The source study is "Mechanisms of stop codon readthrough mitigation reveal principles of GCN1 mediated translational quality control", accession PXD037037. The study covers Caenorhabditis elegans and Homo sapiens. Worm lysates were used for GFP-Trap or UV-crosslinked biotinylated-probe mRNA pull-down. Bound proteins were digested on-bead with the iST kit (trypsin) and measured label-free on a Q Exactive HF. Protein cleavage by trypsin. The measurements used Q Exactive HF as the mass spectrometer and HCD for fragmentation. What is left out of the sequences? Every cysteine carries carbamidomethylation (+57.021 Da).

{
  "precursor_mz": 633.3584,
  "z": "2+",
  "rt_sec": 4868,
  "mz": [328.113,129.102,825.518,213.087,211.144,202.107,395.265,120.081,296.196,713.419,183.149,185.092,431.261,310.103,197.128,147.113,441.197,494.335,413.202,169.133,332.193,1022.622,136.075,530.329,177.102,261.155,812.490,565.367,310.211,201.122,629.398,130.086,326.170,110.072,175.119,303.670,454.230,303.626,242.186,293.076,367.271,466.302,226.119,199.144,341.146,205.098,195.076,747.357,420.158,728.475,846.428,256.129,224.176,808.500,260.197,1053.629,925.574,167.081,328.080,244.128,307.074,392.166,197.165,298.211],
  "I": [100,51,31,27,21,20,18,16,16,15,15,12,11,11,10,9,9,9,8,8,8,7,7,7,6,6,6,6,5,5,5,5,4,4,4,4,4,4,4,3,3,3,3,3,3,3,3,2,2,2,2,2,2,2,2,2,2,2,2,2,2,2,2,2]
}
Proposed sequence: DPDLPVVVVANK (high)
Modifications: none; Chemical formula: C57H96N14O18; Calculated monoisotopic mass: 1264.7027 Da; Precursor mass error: -0.4 ppm; Intensity explained: 74%; Backbone bonds with an ion: 9 of 11; Source protein: ADP-ribosylation factor-like protein 10 (ARL10, Q8N8L6); Location: 175-186; Precursor neutral mass: 1264.702 Da; Order not shown by the fragments: D1-P2, P5-V6
Marked peaks: 328.113 [b3], 129.102 [y1-H2O], 825.518 [y8], 213.087 [b2], 211.144 [LP internal], 395.265 [PVVV internal], 296.196 [PVV internal], 183.149 [LP-CO internal], 185.092 [a2], 431.261 [y4], 310.103 [b3-H2O], 197.128 [PV internal], 147.113 [y1], 441.197 [b4], 494.335 [PVVVV internal], 413.202 [a4], 169.133 [PV-CO internal], 332.193 [y3], 530.329 [y5], 261.155 [y2], 565.367 [PVVVVA internal], 310.211 [LPV internal], 629.398 [y6], 130.086 [y1-NH3], 326.170 [PDL internal], 199.144 [VV internal], 195.076 [b2-H2O], 1053.629 [y10], 244.128 [y2-NH3], 298.211 [VVV internal]